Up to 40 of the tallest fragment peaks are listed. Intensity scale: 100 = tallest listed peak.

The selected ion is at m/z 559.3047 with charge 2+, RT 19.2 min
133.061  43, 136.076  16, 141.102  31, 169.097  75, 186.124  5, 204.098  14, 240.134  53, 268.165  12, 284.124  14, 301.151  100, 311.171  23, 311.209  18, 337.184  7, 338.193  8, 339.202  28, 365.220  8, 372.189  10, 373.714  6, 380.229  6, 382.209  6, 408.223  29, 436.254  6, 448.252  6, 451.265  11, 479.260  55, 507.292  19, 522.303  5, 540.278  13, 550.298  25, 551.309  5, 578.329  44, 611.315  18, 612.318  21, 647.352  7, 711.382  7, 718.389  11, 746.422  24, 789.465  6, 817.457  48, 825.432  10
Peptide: APAVPAAPAAPAN (very high, 99%)
Mods: none; Molecular formula: C50H80N14O15; Explained intensity: 85%; Source protein: Outer membrane chaperone Skp (OmpH) (Amuc_0405, B2UND1); Order not fixed by the main ion series: A1-P2, P8-A9
Annotated peaks: 301.151 is y3; 169.097 is b2; 479.260 is internal PAAPAA; 240.134 is b3; 817.457 is b10; 578.329 is b7; 133.061 is y1; 141.102 is a2; 408.223 is internal PAAPA; 339.202 is b4; 550.298 is p-H2O^2; 746.422 is b9; 311.171 is internal AAPA; 507.292 is b6; 311.209 is a4; 611.315 is y7; 204.098 is y2; 284.124 is y3-NH3; 540.278 is y6; 268.165 is internal PAV; 372.189 is y4; 365.220 is internal PAVP; 337.184 is internal PAAP; 789.465 is a10; 436.254 is b5

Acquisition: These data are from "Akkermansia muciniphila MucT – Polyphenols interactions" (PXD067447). Sample organism: Akkermansia muciniphila ATCC BAA-835. enzyme=trypsin. These are HCD spectra acquired on Orbitrap Exploris 480.